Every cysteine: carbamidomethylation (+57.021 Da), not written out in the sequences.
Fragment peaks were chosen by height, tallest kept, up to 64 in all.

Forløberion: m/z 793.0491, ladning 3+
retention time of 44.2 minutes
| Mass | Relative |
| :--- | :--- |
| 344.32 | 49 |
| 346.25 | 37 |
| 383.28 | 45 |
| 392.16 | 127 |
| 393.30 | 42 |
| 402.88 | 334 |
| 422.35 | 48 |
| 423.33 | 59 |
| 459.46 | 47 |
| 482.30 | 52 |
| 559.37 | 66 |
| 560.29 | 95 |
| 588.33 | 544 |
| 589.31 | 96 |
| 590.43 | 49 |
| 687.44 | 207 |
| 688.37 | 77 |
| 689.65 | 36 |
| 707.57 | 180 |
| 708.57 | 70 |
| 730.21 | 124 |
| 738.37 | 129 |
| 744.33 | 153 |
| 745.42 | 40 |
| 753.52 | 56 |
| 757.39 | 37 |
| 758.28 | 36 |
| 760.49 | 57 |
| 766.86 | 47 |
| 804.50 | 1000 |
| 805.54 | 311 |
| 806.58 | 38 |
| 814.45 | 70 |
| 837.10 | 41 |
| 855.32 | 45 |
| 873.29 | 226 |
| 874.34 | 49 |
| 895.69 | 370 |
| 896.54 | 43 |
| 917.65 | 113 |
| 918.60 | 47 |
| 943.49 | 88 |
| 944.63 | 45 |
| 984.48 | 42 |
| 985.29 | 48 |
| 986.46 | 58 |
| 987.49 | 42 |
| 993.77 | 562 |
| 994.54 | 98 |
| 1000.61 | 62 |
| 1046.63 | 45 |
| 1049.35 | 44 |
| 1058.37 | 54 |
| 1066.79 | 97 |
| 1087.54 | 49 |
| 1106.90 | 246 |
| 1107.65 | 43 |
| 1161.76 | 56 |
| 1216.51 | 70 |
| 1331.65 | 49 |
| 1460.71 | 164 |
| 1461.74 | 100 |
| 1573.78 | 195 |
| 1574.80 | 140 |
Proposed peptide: [Formyl]-HPEPVPEEGSEDELPPQVHKV, 90%
PTMs: formylation on the N-terminus
Calculated mass: 2376.1234 Da
Error: +0.9 ppm
Intensity explained: 73%
Backbone bonds with an ion: 15 of 20
Source protein: Autophagy-related protein 9A (Atg9a, Q5FWU3)
Location: 819-839
Labelled peaks: y3 383.28 | b3 392.16 | b3 13C 393.30 | y7++ 402.88 | y8++ 459.46 | y4 482.30 | a5 560.29 | b5 588.33 | b5 13C 589.31 | y6 707.57 | y6 13C 708.57 | y20+++ 738.37 | y7 804.50 | y7 13C 805.54 | b7 814.45 | y16++ 895.69 | y8 917.65 | y8 13C 918.60 | b8 943.49 | b8 13C 944.63 | y18++ 993.77 | b9 1000.61 | y9 1046.63 | b19++ 1066.79 | b10 1087.54 | y20++ 1106.90 | y10 1161.76 | b11 1216.51 | b12 1331.65 | b13 1460.71 | b13 13C 1461.74 | b14 1573.78 | b14 13C 1574.80

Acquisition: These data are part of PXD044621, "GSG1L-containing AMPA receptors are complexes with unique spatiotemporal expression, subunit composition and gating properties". Sample from Rattus norvegicus. Recorded for this sample: material: brain membranes; extract: affinity purified protein complexes, in-gel tryptic digest. The digest was prepared with trypsin. Source instrument: LTQ Orbitrap Elite. MS2 resolution: low (0.5 m/z tolerance).